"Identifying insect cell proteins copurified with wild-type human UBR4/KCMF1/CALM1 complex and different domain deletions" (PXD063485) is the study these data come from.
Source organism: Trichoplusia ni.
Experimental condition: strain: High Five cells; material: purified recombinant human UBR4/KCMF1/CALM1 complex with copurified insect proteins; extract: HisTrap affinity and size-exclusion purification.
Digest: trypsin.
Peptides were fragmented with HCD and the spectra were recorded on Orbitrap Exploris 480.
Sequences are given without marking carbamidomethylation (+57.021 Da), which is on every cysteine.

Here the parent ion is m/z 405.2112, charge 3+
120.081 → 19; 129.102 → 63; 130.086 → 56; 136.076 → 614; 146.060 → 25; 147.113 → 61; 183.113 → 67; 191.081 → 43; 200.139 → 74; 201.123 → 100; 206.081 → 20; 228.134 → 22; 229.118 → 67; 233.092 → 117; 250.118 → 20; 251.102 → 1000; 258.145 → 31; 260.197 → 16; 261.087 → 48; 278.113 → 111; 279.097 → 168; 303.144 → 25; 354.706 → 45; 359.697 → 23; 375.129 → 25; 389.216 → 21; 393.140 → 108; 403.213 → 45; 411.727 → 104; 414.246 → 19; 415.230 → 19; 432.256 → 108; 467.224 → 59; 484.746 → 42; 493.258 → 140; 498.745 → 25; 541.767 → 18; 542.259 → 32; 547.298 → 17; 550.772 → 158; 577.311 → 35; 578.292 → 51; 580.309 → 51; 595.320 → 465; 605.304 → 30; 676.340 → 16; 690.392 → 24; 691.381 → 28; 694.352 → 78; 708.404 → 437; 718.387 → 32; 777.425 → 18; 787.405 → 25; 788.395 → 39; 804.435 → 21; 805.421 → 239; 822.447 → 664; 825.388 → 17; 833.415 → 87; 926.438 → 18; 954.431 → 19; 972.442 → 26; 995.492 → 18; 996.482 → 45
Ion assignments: 129.102 -> y1-H2O; 130.086 -> y1-NH3; 136.076 -> immonium Y; 147.113 -> y1; 200.139 -> int. NL-CO; 201.123 -> a2; 228.134 -> int. NL; 229.118 -> b2; 250.118 -> int. YN-CO; 251.102 -> int. DY-CO; 258.145 -> y2-H2O; 278.113 -> int. YN; 279.097 -> int. DY; 354.706 -> y5^2+; 393.140 -> int. DYN; 403.213 -> y6-NH3^2+; 411.727 -> y6^2+; 414.246 -> y3-H2O; 415.230 -> y3-NH3; 432.256 -> y3; 484.746 -> y7-NH3^2+; 493.258 -> y7^2+; 541.767 -> y8-H2O^2+; 542.259 -> y8-NH3^2+; 547.298 -> int. NLYR; 550.772 -> y8^2+; 577.311 -> y4-H2O; 578.292 -> y4-NH3; 595.320 -> y4; 690.392 -> y5-H2O; 691.381 -> y5-NH3; 708.404 -> y5; 804.435 -> y6-H2O; 805.421 -> y6-NH3; 822.447 -> y6
ID: IDYNLYREK, probability 99%
Elemental formula: C55H84N14O17
Theoretical neutral mass: 1212.6139 Da
Error: -1.7 ppm
Share of listed intensity explained: 83%
From protein: Cyclin-T-like (LOC113504303, A0A7E5WQB7)
Location: 328-336
Observed mass: 1212.612 Da